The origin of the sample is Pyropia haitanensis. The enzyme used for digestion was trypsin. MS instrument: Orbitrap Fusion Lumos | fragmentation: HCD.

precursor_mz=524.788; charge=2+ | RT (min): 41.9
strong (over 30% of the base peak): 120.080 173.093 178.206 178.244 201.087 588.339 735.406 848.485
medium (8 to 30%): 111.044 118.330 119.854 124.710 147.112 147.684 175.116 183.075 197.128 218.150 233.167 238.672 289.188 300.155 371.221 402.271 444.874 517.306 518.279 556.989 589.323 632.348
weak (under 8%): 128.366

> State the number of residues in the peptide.
Its length is 10 residues.

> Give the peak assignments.
147.112 is y1, 218.150 is y2, 289.188 is y3, 402.271 is y4, 517.306 is y5, 588.339 is y6, 735.406 is y7, 848.485 is y8, 201.087 is b2, 183.075 is b2-H2O, 173.093 is a2, 300.155 is int(ADL), 120.080 is imm(F)

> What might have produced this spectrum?
EALFADLAAK
Match confidence: 99%

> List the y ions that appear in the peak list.
y1, y2, y3, y4, y5, y6, y7 and y8.

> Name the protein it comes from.
Uncharacterized protein (I4F81_006970, A0ACC3C2P7, Pyropia yezoensis), residues 87 to 96.

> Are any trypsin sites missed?
No.

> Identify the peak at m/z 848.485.
The annotation at m/z 848.485 is y8, which stands for the last 8 residues (LFADLAAK), charge 1+.